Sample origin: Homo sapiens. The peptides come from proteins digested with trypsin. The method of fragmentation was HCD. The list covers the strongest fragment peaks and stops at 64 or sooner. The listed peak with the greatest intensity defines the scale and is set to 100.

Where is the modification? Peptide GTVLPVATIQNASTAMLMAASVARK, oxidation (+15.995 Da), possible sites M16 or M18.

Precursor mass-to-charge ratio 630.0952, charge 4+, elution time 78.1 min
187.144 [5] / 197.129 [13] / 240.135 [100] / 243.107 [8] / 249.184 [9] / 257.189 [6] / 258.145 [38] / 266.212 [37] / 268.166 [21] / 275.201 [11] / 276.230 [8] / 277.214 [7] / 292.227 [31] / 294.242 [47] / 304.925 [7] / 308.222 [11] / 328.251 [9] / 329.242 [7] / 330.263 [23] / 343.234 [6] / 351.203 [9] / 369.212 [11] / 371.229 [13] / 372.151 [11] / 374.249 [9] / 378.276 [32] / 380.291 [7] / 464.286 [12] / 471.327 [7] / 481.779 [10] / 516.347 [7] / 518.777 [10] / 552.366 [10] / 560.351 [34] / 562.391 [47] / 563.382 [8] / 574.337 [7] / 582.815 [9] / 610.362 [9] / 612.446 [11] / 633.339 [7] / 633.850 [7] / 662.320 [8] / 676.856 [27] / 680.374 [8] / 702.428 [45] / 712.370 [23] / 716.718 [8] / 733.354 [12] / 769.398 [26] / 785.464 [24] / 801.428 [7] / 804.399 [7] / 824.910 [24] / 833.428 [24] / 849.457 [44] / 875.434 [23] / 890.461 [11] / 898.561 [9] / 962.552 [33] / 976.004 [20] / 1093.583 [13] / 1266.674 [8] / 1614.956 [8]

Assigned site M18: GTVLPVATIQNASTAMLM[+15.9949]AASVARK. M18 accounts for y9^2+ at 481.779 and y8 at 849.457, which M16 cannot do.

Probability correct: 99%
Fragment ions: 374.25 y3 +ARK, 560.35 y5 +SV, 702.43 y7 +AA, 849.46 y8 +M[+15.9949], 962.55 y9 +L, 481.78 y9^2+, 1093.58 y10 +M, 582.82 y11^2+ +A, 633.34 y12^2+ +T, 676.86 y13^2+ +S, 712.37 y14^2+ +A, 769.40 y15^2+ +N, 833.43 y16^2+ +Q, 976.00 y19^2+ +ATI, 258.15 b3 +GTV, 371.23 b4 +L, 785.46 y8-CH4SO, 680.37 y14-CH4SO^2+, 801.43 y16-CH4SO^2+, 824.91 y16-NH3^2+, 240.14 b3-H2O, 343.23 a4, 197.13 internal PV, 243.11 internal QN, 268.17 internal PVA, 369.21 internal PVAT